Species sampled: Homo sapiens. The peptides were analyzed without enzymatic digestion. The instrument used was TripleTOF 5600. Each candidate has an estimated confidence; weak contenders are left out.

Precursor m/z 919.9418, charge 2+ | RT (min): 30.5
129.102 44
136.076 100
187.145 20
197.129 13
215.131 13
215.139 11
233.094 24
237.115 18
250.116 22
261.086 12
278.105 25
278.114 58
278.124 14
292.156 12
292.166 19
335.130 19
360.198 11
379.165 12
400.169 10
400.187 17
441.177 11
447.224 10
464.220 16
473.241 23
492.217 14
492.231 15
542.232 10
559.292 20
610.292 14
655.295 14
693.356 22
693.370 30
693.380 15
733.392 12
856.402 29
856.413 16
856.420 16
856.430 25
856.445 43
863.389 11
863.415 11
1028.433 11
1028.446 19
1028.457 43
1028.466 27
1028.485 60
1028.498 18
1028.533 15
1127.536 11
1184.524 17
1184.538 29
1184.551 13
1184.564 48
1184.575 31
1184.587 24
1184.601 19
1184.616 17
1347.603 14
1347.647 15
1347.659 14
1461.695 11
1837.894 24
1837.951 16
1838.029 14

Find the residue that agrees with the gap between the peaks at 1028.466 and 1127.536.
The spacing of 99.070 matches valine (V), whose residue mass is 99.068.

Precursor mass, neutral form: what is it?
The calculation (m/z − 1.00728) × 2 returns 1837.869 Da.

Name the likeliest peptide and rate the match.
LTYNYGVGDYKLGNDF (0.99)

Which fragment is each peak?
136.08: imm(Y)
187.15: a2
197.13: b2-18
215.14: b2
335.13: int. NYG
379.17: int. TYN
400.19: int. LGND
441.18: int. YNY
464.22: int. GDYK
542.23: int. TYNY
693.36: y6
856.42: y7
863.39: y15^2
1028.47: y9
1127.54: y10
1184.56: y11

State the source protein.
Glyoxalase domain-containing protein 4 (GLOD4, Q9HC38), residues 86 to 101.

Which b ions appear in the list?
b2.

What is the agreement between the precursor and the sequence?
+9.1 ppm, based on a calculated m/z of 919.9334.